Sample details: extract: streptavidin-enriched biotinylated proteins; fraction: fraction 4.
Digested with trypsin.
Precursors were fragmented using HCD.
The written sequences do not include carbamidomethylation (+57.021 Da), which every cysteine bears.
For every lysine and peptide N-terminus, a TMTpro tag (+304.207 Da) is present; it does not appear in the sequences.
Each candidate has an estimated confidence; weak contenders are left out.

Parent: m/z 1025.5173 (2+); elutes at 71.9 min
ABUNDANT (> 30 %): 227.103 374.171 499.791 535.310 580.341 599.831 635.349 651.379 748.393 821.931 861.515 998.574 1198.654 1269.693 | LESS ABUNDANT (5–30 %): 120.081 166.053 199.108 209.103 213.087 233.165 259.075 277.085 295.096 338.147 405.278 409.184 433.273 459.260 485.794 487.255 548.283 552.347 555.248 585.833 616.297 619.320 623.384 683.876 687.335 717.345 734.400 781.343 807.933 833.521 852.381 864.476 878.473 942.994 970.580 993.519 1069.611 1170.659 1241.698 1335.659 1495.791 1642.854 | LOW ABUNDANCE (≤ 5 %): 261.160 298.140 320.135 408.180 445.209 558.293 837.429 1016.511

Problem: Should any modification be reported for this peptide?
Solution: Yes - oxidation on M15.

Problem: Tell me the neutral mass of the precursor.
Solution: 2049.020 Da; that is (m/z − 1.00728) times 2.

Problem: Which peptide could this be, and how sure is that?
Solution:
1) QFAPIHAEAPEFIEM[Oxidation]: firm

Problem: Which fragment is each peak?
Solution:
635.349 b9(2+)
651.379 b3
599.831 b8(2+)
861.515 b5
1269.693 b9
1198.654 b8
748.393 b11(2+)
374.171 int(PEF)
821.931 b12(2+)
998.574 b6
535.310 b7(2+)
580.341 b2
227.103 int(PE)
433.273 b1
781.343 y6
878.473 b13(2+)
1069.611 b7
833.521 a5
277.085 y2-H2O
942.994 b14(2+)
993.519 prec-CH4SO(2+)
970.580 a6
166.053 y1
616.297 int(PEFIE)
619.320 int(PIHAEA)
487.255 int(PEFI)
1241.698 a9
209.103 int(HA)
717.345 y6-CH4SO
295.096 y2
683.876 b10(2+)
1170.659 a8
199.108 int(PE-CO)
552.347 a2
409.184 int(HAEA)
233.165 int(FI-CO)
623.384 a3
405.278 a1
1495.791 b11
852.381 y7
120.081 immonium F
548.283 int(PIHAE)
555.248 y4
1642.854 b12
338.147 int(HAE)
1335.659 y12-CH4SO
408.180 y3
298.140 int(EAP)
1016.511 prec-H2O(2+)
261.160 int(FI)
320.135 int(HAE-H2O)
445.209 int(APEF)

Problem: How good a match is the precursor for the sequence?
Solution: -0.1 ppm, based on a calculated m/z of 1025.5174.